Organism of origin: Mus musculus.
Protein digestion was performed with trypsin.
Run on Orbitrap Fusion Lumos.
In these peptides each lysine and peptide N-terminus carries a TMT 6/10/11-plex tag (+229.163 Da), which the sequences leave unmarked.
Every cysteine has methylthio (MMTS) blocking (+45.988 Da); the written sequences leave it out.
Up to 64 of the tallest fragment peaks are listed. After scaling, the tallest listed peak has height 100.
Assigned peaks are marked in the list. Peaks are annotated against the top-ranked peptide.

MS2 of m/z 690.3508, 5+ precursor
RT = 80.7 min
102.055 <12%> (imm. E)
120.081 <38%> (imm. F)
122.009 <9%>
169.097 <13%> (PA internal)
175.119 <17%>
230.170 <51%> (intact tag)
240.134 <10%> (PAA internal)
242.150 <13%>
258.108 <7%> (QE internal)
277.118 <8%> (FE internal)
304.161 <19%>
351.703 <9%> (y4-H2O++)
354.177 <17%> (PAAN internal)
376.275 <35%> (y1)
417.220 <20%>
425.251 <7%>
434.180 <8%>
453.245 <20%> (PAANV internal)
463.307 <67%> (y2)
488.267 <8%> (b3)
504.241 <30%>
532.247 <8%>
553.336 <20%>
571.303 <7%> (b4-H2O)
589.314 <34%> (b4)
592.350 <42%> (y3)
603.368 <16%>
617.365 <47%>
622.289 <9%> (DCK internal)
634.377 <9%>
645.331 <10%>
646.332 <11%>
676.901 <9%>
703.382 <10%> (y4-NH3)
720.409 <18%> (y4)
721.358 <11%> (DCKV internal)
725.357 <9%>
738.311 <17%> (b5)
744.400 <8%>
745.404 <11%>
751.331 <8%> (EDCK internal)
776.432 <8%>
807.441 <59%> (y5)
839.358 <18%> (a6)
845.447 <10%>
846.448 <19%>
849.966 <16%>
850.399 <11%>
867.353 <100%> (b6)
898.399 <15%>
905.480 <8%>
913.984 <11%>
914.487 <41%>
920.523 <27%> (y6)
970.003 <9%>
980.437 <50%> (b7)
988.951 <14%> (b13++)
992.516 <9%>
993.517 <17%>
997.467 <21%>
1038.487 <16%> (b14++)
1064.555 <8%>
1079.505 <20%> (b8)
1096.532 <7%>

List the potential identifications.
GSNTCELVFEDCKVPAANVLSQESK
Confidence: almost certain
Close rivals: nothing close

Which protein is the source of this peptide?
Isovaleryl-CoA dehydrogenase, mitochondrial (Ivd, Q9JHI5), residues 248 to 272.

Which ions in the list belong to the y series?
y1, y2, y3, y4, y5 and y6.